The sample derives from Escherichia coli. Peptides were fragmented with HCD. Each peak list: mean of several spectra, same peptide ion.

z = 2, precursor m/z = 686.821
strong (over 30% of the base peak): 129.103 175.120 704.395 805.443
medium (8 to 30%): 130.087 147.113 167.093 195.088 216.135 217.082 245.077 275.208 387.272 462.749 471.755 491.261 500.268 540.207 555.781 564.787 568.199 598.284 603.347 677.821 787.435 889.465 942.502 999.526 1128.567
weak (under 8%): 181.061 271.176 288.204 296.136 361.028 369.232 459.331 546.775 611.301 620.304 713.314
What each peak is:
175.120 → y1 +R
288.204 → y2 +I
387.272 → y3 +V
603.347 → y5 +SE
704.395 → y6 +T
805.443 → y7 +T
942.502 → y8 +H
471.755 → y8(2+)
999.526 → y9 +G
500.268 → y9(2+)
1128.567 → y10 +E
564.787 → y10(2+)
245.077 → b2 +DE
568.199 → b5 +EGH
271.176 → y2-17
787.435 → y7-18
462.749 → y8-18(2+)
491.261 → y9-18(2+)
555.781 → y10-18(2+)
620.304 → y11-18(2+)
217.082 → a2
540.207 → a5
677.821 → p-18(2+)
167.093 → int. GH-28
195.088 → int. GH
296.136 → int. GHT
Match: DEEGHTTSEVIR
Posterior probability: 99%
Modifications: none; Molecular formula: C55H89N17O24; Theoretical neutral mass: 1371.6266 Da; Explained intensity: 67%